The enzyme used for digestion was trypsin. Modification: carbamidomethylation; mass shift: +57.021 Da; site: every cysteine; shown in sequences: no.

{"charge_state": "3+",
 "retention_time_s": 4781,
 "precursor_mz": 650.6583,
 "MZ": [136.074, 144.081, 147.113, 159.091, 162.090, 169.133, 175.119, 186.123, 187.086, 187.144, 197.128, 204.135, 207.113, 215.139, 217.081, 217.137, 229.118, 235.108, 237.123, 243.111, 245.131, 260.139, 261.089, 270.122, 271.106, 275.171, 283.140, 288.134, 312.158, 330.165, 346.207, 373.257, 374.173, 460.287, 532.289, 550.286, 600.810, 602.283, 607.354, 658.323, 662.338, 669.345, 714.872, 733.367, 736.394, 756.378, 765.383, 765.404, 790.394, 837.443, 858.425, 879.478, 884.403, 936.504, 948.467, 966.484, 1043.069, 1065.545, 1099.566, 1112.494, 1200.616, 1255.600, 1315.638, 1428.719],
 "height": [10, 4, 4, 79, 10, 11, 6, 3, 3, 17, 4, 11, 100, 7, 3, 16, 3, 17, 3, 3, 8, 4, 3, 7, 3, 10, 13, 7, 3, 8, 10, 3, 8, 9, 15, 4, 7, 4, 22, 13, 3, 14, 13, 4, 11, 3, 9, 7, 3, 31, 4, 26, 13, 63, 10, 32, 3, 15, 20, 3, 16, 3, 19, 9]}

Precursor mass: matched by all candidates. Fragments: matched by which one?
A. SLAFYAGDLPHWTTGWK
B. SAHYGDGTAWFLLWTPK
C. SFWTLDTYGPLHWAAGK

C, which is SFWTLDTYGPLHWAAGK. How many b and y ions does each candidate match? 1 for A, 1 for B and 19 for C.

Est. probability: 0.99
Matched peaks: 207.113: a2 | 159.091: Imm-W | 936.504: y9 | 879.478: y8 | 1099.566: y10 | 1315.638: y12 | 235.108: b2 | 187.144: int TL-CO | 1200.616: y11 | 532.289: y5 | 669.345: y6 | 714.872: y13++ | 658.323: y12++ | 204.135: y2 | 346.207: y4 | 136.074: Imm-Y | 275.171: y3 | 765.383: y14++ | 1428.719: y13 | 330.165: int TLD | 600.810: y11++ | 270.122: int WT-H2O | 288.134: int WT | 765.404: y7-NH3 | 215.139: int TL | 260.139: int WT-CO | 550.286: y10++ | 858.425: y15++ | 147.113: y1 | 197.128: int TL-H2O | 186.123: y2-H2O | 217.081: int DT | 756.378: y14-H2O++ | 229.118: int LD